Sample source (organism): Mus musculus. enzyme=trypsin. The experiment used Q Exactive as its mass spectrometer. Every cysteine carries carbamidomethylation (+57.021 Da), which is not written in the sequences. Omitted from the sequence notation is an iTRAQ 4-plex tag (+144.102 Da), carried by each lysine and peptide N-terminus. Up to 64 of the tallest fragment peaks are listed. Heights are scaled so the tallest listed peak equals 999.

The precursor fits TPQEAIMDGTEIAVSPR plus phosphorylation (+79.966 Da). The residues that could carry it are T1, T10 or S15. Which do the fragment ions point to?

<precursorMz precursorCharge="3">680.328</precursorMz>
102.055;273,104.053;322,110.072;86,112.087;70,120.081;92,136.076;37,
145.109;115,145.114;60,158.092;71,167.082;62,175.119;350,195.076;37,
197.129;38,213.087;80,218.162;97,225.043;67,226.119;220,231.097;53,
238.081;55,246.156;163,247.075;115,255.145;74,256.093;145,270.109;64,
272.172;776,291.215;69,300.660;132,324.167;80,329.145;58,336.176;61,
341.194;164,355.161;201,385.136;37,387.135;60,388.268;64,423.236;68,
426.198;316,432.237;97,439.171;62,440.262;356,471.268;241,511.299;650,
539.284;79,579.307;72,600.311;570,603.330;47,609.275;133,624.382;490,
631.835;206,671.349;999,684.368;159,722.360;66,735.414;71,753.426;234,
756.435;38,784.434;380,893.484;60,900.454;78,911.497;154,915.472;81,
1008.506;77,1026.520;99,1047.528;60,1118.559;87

The site is S15: TPQEAIMDGTEIAVS(+79.97)PR. The observation of y(3) at 439.171, y(5) at 609.275 and y(6) at 722.360 is consistent with S15 and inconsistent with T10. The ions b(3) at 471.268, b(4) at 600.311 and b(6) at 784.434 fit S15 and not T1.

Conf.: confident
Peak annotations: 175.119 (y(1)), 272.172 (y(2)), 439.171 (y(3)), 609.275 (y(5)), 722.360 (y(6)), 246.156 (b(1)), 471.268 (b(3)), 600.311 (b(4)), 671.349 (b(5)), 784.434 (b(6)), 915.472 (b(7)), 158.092 (y(1)-NH3), 255.145 (y(2)-NH3), 341.194 (y(3)-H3PO4), 440.262 (y(4)-H3PO4), 511.299 (y(5)-H3PO4), 624.382 (y(6)-H3PO4), 753.426 (y(7)-H3PO4), 911.497 (y(9)-H3PO4), 1026.520 (y(10)-H3PO4), 218.162 (a(1)), 756.435 (a(6)), 213.087 (internal TE-H2O), 226.119 (internal PQ), 231.097 (internal TE), 247.075 (internal MD), 329.145 (internal QEA), 355.161 (internal PQE), 426.198 (internal PQEA), 539.284 (internal PQEAI), 102.055 (immonium E), 104.053 (immonium M), 112.087 (immonium R-NH3), 145.109 (intact tag)